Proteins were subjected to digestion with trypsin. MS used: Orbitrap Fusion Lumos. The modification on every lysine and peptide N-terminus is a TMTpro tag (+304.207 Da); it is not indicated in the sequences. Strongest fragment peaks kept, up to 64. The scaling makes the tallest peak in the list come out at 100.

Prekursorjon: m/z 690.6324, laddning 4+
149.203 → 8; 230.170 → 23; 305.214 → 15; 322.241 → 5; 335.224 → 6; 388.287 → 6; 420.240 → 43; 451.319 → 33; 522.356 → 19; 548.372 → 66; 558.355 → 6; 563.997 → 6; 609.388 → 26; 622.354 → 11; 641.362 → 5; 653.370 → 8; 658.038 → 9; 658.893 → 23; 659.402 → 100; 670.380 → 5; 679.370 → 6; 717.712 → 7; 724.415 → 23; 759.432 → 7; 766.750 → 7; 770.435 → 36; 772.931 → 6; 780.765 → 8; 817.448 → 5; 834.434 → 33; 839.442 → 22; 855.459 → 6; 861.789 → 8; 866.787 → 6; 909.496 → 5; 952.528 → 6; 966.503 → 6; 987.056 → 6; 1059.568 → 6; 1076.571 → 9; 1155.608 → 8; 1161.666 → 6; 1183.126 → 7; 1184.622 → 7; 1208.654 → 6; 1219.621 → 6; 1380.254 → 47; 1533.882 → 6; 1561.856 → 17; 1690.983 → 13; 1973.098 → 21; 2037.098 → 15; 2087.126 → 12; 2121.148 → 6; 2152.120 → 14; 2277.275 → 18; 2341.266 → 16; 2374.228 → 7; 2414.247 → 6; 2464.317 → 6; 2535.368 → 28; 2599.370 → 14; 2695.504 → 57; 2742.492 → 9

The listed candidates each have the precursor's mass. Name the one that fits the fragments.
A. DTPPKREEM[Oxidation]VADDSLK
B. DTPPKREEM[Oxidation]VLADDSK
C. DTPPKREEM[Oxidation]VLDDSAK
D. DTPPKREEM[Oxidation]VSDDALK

Answer: C, DTPPKREEM[Oxidation]VLDDSAK. The counts of b and y ions that match are 5 for A, 7 for B, 10 for C and 5 for D.

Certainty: 99%
Labelled peaks: tag ion = 305.214 | b1 = 420.240 | y1 = 451.319 | y2 = 522.356 | y3 = 609.388 | b12^3 = 679.370 | b13^3 = 717.712 | y4 = 724.415 | b8-NH3^2 = 772.931 | y15^3 = 780.765 | y5 = 839.442 | y6 = 952.528 | p^2 = 1380.254 | b13-CH4SO = 2087.126